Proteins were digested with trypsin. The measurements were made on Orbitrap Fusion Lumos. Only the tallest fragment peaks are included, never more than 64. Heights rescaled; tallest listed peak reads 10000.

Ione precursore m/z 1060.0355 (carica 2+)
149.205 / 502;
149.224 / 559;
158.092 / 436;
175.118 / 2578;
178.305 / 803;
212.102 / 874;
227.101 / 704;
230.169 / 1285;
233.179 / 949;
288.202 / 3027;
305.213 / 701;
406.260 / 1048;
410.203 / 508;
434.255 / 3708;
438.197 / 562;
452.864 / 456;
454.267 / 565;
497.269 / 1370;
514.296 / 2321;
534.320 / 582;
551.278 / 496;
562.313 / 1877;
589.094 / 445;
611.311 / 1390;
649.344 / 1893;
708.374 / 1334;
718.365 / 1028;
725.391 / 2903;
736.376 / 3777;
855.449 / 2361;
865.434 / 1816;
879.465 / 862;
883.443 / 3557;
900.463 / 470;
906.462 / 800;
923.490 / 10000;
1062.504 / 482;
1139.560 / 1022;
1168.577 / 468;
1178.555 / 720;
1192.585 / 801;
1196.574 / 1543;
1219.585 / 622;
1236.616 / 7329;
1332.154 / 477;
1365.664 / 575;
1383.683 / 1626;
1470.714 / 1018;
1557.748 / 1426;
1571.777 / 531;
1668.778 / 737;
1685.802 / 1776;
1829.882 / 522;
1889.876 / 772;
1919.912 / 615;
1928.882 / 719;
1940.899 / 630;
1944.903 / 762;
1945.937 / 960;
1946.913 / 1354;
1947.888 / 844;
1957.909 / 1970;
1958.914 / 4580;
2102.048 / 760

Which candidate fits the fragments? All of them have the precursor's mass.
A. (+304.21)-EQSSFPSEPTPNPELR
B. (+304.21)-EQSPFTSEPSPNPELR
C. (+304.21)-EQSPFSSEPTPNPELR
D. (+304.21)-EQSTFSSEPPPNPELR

Pick A, (+304.21)-EQSSFPSEPTPNPELR. Matches among the b and y ions: 17 for A, 10 for B, 13 for C and 10 for D.

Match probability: 0.99
Fragment assignments: 158.092 = y1-NH3, 175.118 = y1, 212.102 = int PN, 227.101 = int EP, 288.202 = y2, 305.213 = intact tag, 406.260 = a1, 410.203 = int PTPN, 434.255 = b1, 438.197 = int PNPE, 497.269 = y4-NH3, 514.296 = y4, 534.320 = a2, 551.278 = int PNPEL, 562.313 = b2, 611.311 = y5-NH3, 649.344 = b3, 718.365 = b4-H2O, 725.391 = y6, 736.376 = b4, 855.449 = a5, 865.434 = b5-H2O, 883.443 = b5, 906.462 = y8-NH3, 923.490 = y8, 1139.560 = y10, 1168.577 = a8, 1178.555 = b8-H2O, 1196.574 = b8, 1219.585 = y11-NH3, 1236.616 = y11, 1365.664 = y12-H2O, 1383.683 = y12, 1470.714 = y13, 1557.748 = y14, 1668.778 = y15-NH3, 1685.802 = y15